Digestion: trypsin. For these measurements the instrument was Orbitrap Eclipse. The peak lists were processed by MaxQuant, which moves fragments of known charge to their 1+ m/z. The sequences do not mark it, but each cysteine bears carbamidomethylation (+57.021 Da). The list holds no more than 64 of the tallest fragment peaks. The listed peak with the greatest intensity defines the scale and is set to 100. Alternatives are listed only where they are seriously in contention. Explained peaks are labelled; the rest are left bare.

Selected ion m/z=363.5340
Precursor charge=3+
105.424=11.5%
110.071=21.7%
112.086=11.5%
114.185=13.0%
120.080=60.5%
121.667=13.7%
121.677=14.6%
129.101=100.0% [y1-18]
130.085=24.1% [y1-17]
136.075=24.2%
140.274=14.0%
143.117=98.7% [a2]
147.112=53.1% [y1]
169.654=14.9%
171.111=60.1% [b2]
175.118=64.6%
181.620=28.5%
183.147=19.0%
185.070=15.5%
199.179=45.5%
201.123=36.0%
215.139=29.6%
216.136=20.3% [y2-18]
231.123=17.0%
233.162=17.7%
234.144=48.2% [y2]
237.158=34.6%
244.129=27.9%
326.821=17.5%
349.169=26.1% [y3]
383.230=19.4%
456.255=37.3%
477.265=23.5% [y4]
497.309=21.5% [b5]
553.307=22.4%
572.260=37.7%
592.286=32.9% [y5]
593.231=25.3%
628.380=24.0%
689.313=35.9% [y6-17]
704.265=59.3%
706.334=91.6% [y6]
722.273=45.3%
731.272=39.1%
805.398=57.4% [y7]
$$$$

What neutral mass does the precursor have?
Applying (m/z − 1.00728) × 3 yields 1087.580 Da.

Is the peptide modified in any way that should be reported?
No, there is none to report.

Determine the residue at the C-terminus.
K, that is, lysine.

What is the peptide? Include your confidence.
1. LGLVNDKDSK (99%)

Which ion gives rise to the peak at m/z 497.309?
Peak m/z 497.309 -> b5: the first 5 residues (LGLVN), charge 1+.

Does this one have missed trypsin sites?
The missed-cleavage count is 1, with no cut after K7.

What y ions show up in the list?
y1, y2, y3, y4, y5, y6 and y7.